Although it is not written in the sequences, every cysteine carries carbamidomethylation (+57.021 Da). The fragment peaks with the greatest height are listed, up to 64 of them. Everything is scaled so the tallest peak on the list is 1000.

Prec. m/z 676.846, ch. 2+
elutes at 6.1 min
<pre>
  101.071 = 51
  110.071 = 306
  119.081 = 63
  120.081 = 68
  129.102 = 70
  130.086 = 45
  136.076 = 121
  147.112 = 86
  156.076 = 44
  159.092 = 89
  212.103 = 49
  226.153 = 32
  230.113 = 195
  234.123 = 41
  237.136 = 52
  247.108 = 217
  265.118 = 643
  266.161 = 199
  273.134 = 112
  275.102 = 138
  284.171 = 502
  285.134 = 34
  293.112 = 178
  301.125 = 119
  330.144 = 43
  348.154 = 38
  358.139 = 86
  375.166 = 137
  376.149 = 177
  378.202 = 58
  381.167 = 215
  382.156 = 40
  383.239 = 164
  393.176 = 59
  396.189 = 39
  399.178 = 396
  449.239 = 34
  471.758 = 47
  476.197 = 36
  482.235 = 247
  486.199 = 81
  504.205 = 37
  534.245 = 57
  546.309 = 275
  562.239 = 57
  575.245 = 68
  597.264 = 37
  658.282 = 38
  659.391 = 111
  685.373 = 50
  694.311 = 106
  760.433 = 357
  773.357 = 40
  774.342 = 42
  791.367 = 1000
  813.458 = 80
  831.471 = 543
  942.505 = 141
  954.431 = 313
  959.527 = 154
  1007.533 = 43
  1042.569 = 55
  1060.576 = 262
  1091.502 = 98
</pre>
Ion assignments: 101.071 Q immonium; 110.071 H immonium; 129.102 y1-H2O; 130.086 y1-NH3; 136.076 Y immonium; 147.112 y1; 212.103 internal TQ-H2O; 230.113 internal TQ; 237.136 internal VH; 265.118 a2; 266.161 y2-H2O; 275.102 b2-H2O; 284.171 y2; 293.112 b2; 375.166 internal YTQ-H2O; 376.149 b3-H2O; 378.202 internal TIY; 383.239 y3; 393.176 internal YTQ; 449.239 internal ATIY; 471.758 y8-NH3 2+; 504.205 b4-H2O; 575.245 b5-H2O; 659.391 y5; 760.433 y6; 813.458 y7-H2O; 831.471 y7; 942.505 y8-NH3; 959.527 y8; 1042.569 y9-H2O; 1060.576 y9
Likeliest peptide: EYTQATIYVHK [99%]
Chemical formula: C62H93N15O19
Monoisotopic mass: 1351.6772 Da
Bond coverage: 8 of 10
Order not shown by the fragments: E1-Y2, I7-Y8

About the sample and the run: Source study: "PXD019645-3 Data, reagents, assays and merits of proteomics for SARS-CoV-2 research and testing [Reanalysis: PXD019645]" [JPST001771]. Sample details: material: cells. The proteins were cleaved with trypsin. MS/MS acquired on Orbitrap Fusion Lumos.